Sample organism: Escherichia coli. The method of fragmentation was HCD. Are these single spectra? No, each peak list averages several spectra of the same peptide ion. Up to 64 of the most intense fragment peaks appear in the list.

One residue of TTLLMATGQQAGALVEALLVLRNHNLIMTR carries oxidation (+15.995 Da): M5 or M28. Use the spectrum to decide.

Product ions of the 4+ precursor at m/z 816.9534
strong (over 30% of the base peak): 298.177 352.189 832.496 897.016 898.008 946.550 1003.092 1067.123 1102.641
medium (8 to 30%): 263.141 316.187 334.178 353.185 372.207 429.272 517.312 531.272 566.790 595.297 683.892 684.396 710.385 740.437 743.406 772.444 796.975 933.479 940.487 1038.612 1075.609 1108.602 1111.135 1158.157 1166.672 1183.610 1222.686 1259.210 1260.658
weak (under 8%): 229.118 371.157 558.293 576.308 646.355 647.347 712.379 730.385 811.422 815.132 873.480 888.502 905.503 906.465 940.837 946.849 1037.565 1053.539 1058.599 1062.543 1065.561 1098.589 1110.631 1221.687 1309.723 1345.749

y15²⁺ at 897.016, y16²⁺ at 946.550 and y19²⁺ at 1067.123 can be matched with the modification on M5, but not with it on M28. M5 bears the modification, and the peptide is TTLLM[Oxidation]ATGQQAGALVEALLVLRNHNLIMTR.

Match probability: 99%
Peaks accounted for:
m/z 683.892: y11²⁺
m/z 740.437: y12²⁺ +L
m/z 796.975: y13²⁺ +L
m/z 832.496: y14²⁺ +A
m/z 897.016: y15²⁺ +E
m/z 946.550: y16²⁺ +V
m/z 1003.092: y17²⁺ +L
m/z 1038.612: y18²⁺ +A
m/z 1067.123: y19²⁺ +G
m/z 1102.641: y20²⁺ +A
m/z 1166.672: y21²⁺ +Q
m/z 1259.210: y23²⁺ +GQ
m/z 1309.723: y24²⁺ +T
m/z 316.187: b3 +TTL
m/z 429.272: b4 +L
m/z 576.308: b5 +M[Oxidation]
m/z 647.347: b6 +A
m/z 933.479: b9 +TGQ
m/z 888.502: y15-NH3²⁺
m/z 1158.157: y21-NH3²⁺
m/z 1221.687: y22-H2O²⁺
m/z 298.177: b3-H2O
m/z 558.293: b5-H2O
m/z 684.396: b7-CH4SO
m/z 730.385: b7-H2O
m/z 229.118: int VE